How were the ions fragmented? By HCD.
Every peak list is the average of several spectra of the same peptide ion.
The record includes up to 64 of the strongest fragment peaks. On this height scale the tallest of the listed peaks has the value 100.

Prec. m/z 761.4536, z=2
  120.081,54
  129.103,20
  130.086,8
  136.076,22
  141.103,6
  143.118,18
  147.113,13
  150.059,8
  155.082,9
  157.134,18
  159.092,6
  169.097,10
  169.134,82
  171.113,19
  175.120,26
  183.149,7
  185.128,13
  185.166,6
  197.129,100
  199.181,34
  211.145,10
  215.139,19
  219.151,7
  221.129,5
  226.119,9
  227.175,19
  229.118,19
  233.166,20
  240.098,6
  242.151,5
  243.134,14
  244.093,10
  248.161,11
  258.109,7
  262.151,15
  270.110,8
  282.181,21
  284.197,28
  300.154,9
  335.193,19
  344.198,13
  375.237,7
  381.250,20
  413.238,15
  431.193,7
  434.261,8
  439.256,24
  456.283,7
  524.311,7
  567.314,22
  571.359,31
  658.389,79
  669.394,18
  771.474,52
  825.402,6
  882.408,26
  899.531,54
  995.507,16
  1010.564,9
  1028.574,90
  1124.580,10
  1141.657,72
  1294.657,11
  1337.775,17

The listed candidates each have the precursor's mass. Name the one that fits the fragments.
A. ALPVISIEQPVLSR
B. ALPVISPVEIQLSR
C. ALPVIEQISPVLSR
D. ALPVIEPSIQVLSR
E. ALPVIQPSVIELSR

The answer is C.

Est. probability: 99%
Peak annotations:
ion	m/z
y1	175.120
y2	262.151
y3	375.237
y5	571.359
y6	658.389
y7	771.474
y8	899.531
y9	1028.574
y10	1141.657
y12	1337.775
y12^2+	669.394
b2	185.128
b3	282.181
b4	381.250
y9-18	1010.564
a2	157.134
internal-PV-28	169.134
internal-LP-28	183.149
internal-PV	197.129
internal-LP	211.145
internal-IE-28	215.139
internal-EQ-18	240.098
internal-QI	242.151
internal-IE	243.134
internal-EQ	258.109
internal-PVIE	439.256
internal-PVIEQ	567.314